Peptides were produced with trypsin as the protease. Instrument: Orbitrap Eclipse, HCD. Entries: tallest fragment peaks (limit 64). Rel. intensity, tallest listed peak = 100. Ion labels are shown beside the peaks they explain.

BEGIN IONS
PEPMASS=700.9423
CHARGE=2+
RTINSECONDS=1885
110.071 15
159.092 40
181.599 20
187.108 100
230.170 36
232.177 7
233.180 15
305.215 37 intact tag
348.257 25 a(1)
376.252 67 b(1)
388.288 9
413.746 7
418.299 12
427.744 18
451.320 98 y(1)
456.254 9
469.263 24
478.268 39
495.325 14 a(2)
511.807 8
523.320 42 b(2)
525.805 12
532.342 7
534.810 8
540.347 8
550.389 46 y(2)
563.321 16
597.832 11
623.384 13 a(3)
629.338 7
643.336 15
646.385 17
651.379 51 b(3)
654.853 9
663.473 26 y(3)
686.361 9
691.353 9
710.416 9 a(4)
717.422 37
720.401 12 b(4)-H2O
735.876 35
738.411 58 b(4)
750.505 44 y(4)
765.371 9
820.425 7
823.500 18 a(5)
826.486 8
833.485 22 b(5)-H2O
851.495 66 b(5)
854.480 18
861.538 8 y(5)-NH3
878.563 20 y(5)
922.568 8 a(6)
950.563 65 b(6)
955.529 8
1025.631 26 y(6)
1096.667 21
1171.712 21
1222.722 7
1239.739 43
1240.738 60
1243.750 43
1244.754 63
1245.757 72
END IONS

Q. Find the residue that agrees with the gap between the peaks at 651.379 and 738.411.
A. A residue mass of 87.032, that of serine (S), matches the observed gap of 87.032.

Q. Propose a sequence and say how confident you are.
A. [TMTpro]-AFQSLVK[TMTpro]
Chance of being right: 0.98

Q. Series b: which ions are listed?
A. b1, b2, b3, b4, b5 and b6.

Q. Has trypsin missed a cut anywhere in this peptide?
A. Zero.